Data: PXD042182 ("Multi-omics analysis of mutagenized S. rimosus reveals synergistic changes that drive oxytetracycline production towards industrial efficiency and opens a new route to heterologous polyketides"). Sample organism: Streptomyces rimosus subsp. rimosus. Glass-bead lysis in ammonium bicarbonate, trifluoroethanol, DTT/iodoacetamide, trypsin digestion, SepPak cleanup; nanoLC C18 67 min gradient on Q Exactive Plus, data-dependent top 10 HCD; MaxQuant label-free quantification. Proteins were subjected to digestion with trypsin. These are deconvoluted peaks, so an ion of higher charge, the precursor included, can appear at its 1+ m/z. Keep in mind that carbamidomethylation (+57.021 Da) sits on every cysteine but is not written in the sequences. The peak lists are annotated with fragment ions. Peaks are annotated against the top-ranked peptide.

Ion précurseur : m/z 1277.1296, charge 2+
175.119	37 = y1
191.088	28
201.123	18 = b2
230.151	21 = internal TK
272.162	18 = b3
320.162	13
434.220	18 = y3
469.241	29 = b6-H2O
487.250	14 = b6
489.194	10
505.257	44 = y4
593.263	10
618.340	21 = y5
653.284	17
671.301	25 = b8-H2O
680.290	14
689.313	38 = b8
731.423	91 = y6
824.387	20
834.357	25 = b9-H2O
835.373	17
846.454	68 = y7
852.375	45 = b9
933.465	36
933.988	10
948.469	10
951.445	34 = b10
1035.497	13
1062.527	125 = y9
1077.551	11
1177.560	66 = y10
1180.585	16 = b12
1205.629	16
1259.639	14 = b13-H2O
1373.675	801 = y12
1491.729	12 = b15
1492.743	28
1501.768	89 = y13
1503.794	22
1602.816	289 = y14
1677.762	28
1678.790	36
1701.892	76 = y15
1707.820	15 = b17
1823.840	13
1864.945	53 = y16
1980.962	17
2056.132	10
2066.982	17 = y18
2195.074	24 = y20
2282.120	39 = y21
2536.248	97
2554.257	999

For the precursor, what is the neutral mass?
Taking the proton mass 1.00728 off the m/z and then multiplying by 2 gives 2552.245 Da.

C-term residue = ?
Arginine, i.e. R.

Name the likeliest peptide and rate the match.
SLASGASDYVTKPVDTDDLIACVR
Probability: 0.99
Other possibilities: none

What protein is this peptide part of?
histidine kinase (barA1, A0ABY3YRU7), residues 1402 to 1425.

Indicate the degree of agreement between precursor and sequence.
Compared with the calculated m/z (1277.1287), the error amounts to +0.7 ppm.

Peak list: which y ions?
y1, y3, y4, y5, y6, y7, y9, y10, y12, y13, y14, y15, y16, y18, y20 and y21.

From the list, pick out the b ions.
b2, b3, b6, b8, b9, b10, b12, b15 and b17.